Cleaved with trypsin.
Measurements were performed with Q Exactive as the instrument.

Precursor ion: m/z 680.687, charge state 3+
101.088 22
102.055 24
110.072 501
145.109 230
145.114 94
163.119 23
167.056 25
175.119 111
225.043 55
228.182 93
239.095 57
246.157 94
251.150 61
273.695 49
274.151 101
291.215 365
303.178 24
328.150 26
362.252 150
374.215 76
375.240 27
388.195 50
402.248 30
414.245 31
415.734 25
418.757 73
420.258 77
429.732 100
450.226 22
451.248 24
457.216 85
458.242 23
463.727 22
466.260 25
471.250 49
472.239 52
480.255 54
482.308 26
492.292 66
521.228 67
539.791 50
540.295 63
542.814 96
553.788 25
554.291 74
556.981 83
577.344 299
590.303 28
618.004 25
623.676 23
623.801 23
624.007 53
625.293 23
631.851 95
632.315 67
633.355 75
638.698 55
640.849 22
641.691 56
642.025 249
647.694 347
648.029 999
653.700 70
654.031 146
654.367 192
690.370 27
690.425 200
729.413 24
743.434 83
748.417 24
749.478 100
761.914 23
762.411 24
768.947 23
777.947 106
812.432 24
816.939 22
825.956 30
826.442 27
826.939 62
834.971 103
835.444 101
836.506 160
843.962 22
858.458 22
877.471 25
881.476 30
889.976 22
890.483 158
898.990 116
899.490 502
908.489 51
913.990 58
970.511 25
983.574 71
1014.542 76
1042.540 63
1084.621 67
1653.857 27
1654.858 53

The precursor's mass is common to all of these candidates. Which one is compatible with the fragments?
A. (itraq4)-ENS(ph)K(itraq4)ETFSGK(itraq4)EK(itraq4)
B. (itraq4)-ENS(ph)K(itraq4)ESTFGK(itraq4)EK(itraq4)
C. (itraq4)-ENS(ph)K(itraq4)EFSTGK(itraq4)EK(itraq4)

A - (itraq4)-ENS(ph)K(itraq4)ETFSGK(itraq4)EK(itraq4).

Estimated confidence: 99%
What each peak is: 291.215: y1, 420.258: y2, 749.478: y4, 375.240: y4++, 836.506: y5, 418.757: y5++, 983.574: y6, 492.292: y6++, 1084.621: y7, 542.814: y7++, 743.434: y9++, 826.939: y10++, 274.151: b1, 388.195: b2, 402.248: y2-H2O, 777.947: y10-H3PO4++, 834.971: y11-H3PO4++, 457.216: b3-H3PO4, 729.413: b4-H3PO4, 858.458: b5-H3PO4, 429.732: b5-H3PO4++, 480.255: b6-H3PO4++, 553.788: b7-H3PO4++, 761.914: b10-H3PO4++, 826.442: b11-H3PO4++, 246.157: a1, 648.029: prec-H3PO4+++, 102.055: imm E, 145.109: tag ion, 762.411: b10-H3PO4++ M+1